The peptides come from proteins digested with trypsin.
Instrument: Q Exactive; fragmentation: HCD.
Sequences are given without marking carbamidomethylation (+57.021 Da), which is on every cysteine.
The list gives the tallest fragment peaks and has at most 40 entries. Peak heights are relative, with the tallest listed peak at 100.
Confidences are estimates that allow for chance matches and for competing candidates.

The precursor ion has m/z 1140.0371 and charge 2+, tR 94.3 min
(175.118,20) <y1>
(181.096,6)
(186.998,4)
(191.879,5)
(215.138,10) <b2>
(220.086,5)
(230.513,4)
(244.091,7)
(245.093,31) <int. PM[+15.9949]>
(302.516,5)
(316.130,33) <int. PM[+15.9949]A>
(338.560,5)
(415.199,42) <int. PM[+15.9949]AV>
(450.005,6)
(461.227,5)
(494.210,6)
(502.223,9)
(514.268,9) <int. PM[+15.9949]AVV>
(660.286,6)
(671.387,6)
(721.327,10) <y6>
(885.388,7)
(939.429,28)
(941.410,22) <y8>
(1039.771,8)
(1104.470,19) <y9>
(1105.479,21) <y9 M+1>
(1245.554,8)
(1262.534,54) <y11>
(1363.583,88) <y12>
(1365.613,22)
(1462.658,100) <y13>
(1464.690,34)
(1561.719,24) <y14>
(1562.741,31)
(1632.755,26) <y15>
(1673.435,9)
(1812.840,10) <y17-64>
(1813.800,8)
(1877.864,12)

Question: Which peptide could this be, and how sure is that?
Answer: LTTSPM[+15.9949]AVVTGTYGYTANMER
Certainty: 0.99

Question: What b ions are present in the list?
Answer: b2.

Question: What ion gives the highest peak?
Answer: m/z 1462.658 is identified as y13, representing the last 13 residues (VTGTYGYTANMER), charge 1+.